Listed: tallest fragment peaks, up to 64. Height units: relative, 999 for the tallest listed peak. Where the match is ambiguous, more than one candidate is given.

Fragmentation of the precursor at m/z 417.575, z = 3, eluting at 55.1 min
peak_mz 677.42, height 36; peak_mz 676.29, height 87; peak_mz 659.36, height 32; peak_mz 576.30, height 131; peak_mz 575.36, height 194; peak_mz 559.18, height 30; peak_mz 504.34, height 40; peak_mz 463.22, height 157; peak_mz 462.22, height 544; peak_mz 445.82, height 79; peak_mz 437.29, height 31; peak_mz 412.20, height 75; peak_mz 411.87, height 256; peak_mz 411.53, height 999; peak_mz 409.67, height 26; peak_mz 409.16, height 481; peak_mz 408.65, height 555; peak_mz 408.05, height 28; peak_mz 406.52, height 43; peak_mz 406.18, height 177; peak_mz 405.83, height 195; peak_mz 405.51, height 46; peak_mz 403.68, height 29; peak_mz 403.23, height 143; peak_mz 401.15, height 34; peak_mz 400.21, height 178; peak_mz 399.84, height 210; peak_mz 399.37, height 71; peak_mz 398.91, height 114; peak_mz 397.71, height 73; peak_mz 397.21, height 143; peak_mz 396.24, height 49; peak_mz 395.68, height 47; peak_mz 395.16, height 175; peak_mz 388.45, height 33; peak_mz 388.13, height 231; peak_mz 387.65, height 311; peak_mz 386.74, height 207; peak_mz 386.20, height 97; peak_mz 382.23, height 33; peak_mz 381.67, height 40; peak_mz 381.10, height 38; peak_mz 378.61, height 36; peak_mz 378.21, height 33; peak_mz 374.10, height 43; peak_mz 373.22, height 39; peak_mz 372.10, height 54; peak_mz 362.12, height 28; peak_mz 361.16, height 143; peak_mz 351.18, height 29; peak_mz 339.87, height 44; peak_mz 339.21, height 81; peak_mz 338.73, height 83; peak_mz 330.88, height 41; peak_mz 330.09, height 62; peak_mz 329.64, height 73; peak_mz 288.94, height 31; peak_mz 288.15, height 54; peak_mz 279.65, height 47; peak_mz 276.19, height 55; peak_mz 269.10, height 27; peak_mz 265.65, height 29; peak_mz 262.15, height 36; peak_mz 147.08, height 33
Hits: {"YKGLLTWLEK": "possible, 45%", "RIMKFLWEK": "unlikely, 20%"}
Different peptides fit this precursor.
Matched peaks (best match):
y1: 147.08
y2: 276.19
y5(2+) or b6(2+): 338.73
y6-18(2+): 386.20
y6(2+): 395.16
precursor-18(3+): 411.53
b4: 462.22
b4 iso1: 463.22
b5 or y4: 575.36
y5 or b6: 676.29

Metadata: Origin (species): Mus musculus. The study maps proteins near the prion protein (PrP) in adult mouse brain by formaldehyde perfusion crosslinking and co-immunoprecipitation with the PrP-specific antibody D18. Wild-type brain immunoprecipitates (three biological replicates) are compared to immunoprecipitates from Prnp knockout brains, which serve as negative controls. Transcardiac formaldehyde perfusion crosslinking, bead-beating homogenization, D18 Fab immunoprecipitation, acidic elution, TCEP reduction, 4-vinylpyridine alkylation, trypsin digestion; 4 h nanoLC C18 gradient on Orbitrap Fusion, CID MS2, label-free spectral counting. Recorded for this sample: material: brain; genotype: wild type; treatment: formaldehyde perfusion crosslinking; extract: PrP co-immunoprecipitate (D18 antibody). The proteins underwent trypsin digestion. Measured on Orbitrap Fusion ETD (CID). The fragment scans are low resolution (about ±0.5 m/z).